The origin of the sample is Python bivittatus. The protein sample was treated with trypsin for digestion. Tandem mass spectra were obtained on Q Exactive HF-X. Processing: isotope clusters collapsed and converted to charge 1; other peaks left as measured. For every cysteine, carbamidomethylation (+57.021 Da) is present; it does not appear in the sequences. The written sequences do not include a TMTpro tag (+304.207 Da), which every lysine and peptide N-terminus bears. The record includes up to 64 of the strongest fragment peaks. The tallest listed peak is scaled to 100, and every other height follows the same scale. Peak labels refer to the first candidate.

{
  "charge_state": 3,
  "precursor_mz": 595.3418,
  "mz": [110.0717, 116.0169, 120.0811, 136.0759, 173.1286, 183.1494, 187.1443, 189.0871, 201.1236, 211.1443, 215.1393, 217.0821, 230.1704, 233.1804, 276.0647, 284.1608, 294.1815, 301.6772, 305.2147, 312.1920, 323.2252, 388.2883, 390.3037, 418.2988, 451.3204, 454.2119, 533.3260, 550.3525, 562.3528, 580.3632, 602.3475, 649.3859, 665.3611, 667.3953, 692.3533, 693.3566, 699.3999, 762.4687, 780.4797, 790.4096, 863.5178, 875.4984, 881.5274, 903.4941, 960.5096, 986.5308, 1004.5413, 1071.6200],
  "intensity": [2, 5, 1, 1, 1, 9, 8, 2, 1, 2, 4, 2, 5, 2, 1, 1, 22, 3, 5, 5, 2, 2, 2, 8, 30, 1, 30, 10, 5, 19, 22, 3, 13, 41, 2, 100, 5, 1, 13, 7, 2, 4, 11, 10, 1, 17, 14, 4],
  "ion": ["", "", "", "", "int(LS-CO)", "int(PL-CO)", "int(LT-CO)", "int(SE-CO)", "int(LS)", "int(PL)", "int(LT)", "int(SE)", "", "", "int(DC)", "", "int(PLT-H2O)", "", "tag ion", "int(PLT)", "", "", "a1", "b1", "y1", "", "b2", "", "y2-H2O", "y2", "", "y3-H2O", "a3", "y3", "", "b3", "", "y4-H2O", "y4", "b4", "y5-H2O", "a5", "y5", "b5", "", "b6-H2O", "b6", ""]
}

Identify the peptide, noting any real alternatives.
1. LDCPLTLSEK | 99%

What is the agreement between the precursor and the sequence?
Referenced to the computed m/z of 595.3422, the error is -0.6 ppm.

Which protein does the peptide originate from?
Aconitate hydratase, mitochondrial (ACO2, A0A9F2KV47), residues 61 to 70.

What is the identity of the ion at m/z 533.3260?
The peak at m/z 533.3260 belongs to b2, i.e. the first 2 residues (LD), charge 1+.

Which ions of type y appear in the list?
y1, y2, y3, y4 and y5.